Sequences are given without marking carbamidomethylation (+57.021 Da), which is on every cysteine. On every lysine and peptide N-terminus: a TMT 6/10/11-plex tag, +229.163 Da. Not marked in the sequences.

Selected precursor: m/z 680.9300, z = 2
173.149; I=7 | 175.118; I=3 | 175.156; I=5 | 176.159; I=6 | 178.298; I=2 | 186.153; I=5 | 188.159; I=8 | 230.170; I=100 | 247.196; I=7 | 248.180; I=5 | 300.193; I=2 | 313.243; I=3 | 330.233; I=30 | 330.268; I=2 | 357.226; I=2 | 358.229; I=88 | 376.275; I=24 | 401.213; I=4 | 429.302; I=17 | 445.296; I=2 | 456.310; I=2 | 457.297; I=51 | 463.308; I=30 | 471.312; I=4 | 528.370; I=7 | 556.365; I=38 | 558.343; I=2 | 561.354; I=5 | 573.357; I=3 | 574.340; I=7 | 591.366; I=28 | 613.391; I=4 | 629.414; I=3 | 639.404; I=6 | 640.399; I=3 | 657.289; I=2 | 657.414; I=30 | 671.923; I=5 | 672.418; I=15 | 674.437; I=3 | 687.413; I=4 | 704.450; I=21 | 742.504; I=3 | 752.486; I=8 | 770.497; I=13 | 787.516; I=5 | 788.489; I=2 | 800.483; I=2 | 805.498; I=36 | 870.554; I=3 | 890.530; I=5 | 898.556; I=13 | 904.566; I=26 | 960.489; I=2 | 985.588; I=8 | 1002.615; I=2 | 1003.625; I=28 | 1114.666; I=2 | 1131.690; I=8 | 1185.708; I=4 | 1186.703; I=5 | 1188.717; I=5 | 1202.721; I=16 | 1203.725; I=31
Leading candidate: QVVTLQSK
Conf.: very high, 99%
Also possible: none
Modified residues: only the fixed ones | Molecular formula: C55[13C]8H111N13[15N]2O17 | Precursor error: -2.7 ppm | Share of listed intensity explained: 78% | From protein: DNA mismatch repair protein Msh6 (Msh6, P54276) | Protein's organism: Mus musculus | Observed mass: 1359.845 Da | Stretches of unproven order: none
Ions assigned: 230.170 (intact tag) | 300.193 (int VVT) | 330.233 (a1) | 358.229 (b1) | 376.275 (y1) | 429.302 (a2) | 445.296 (y2-H2O) | 457.297 (b2) | 463.308 (y2) | 528.370 (a3) | 556.365 (b3) | 573.357 (y3-H2O) | 574.340 (y3-NH3) | 591.366 (y3) | 629.414 (a4) | 639.404 (b4-H2O) | 657.414 (b4) | 671.923 (precursor-H2O++) | 672.418 (precursor-NH3++) | 704.450 (y4) | 742.504 (a5) | 752.486 (b5-H2O) | 770.497 (b5) | 805.498 (y5) | 898.556 (b6) | 904.566 (y6) | 985.588 (b7) | 1003.625 (y7)
Looks chimeric with: QLSQLGQK, 2+, precursor 680.42. Ions: 471.312 (b2) | 558.343 (b3) | 561.354 (y3) | 674.437 (y4) | 1002.615 (y7)

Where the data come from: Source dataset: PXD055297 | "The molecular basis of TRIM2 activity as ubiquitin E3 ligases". The study's record names Homo sapiens and Mus musculus. Experimental condition: method: TMT isobaric labelling, high pH reversed-phase fractionation, nanoLC-MS/MS DDA; fraction: fraction 3. The digesting enzyme was trypsin. The fragments were produced by HCD.